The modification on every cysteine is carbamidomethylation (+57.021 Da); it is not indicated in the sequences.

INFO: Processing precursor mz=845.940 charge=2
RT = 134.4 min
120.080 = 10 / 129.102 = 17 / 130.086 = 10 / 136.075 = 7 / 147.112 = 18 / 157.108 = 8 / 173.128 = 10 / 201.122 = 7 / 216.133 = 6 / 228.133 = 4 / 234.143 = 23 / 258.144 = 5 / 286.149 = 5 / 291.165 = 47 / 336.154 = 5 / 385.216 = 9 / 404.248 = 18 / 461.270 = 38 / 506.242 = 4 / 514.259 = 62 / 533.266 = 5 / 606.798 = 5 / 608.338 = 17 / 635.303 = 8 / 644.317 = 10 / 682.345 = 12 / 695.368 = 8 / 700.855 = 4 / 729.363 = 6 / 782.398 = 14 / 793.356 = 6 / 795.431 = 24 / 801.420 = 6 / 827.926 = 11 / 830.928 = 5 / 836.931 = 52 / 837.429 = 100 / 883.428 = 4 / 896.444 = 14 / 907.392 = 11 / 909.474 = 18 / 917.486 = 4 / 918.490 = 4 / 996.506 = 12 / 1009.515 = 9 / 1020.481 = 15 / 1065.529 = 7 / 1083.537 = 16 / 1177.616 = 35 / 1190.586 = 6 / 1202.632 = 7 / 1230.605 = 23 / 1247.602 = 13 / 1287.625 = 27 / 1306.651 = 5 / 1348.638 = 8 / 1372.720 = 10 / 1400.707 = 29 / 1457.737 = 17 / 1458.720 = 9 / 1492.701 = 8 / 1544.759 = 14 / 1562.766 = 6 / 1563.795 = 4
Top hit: REVEPALNSSFGLGSK
Estimated confidence: confident
Other contenders: none found
Mods: none
Elemental formula: C73H119N21O25
Intensity explained: 80%
Measured neutral mass: 1689.865 Da
Fragment annotation:
837.429  precursor-NH3++
514.259  b4
836.931  precursor-H2O++
291.165  y3
461.270  y5
1177.616  y12
1400.707  b13
1287.625  b12
795.431  b7
234.143  y2
1230.605  b11
404.248  y4
909.474  b8
147.112  y1
129.102  y1-H2O
1457.737  b14
608.338  y6
1083.537  b10
782.398  y8
1544.759  b15
896.444  y9
682.345  b6
996.506  b9
120.080  F immonium
644.317  b12++
1372.720  a13
130.086  y1-NH3
385.216  b3
695.368  y7
1065.529  b10-H2O
216.133  y2-H2O
729.363  b14++
258.144  int(LGS)
606.798  b11-H2O++
1306.651  y13
533.266  b10-H2O++
286.149  b2
228.133  int(LN)
700.855  b13++

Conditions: Proteins were digested with trypsin. Instrument used: Q Exactive. Fragmentation used: HCD.